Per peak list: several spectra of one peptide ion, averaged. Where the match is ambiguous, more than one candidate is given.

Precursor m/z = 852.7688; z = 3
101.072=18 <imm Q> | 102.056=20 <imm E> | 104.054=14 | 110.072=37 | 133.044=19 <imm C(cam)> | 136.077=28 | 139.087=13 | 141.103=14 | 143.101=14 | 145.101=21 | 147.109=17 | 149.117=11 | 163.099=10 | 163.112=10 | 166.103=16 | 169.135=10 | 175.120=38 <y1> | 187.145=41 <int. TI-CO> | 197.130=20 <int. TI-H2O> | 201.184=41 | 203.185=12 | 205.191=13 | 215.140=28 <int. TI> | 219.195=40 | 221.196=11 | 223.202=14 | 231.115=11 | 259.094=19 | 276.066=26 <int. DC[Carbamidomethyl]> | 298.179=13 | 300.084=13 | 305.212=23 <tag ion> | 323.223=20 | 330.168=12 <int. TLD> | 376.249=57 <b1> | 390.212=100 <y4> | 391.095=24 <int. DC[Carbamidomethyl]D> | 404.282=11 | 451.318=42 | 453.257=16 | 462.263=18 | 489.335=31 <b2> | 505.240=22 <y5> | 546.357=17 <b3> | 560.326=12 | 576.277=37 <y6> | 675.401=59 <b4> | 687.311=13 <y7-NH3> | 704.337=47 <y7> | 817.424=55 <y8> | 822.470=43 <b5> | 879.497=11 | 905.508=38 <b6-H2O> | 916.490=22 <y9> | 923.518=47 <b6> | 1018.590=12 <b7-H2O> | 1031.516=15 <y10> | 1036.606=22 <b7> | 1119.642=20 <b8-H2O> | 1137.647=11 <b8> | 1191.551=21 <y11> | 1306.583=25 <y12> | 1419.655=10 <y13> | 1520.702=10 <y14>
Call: [iTRAQ8plex]-ALGEFTITLDC[Carbamidomethyl]DVLQADGGTR - high, 99%
Monoisotopic mass: 2555.2844 Da | Matched intensity: 65% | Bond coverage: 18 of 20 | Order not fixed by the main ion series: G18-T20

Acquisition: Biological source: Escherichia coli. Fragment ions were generated by HCD.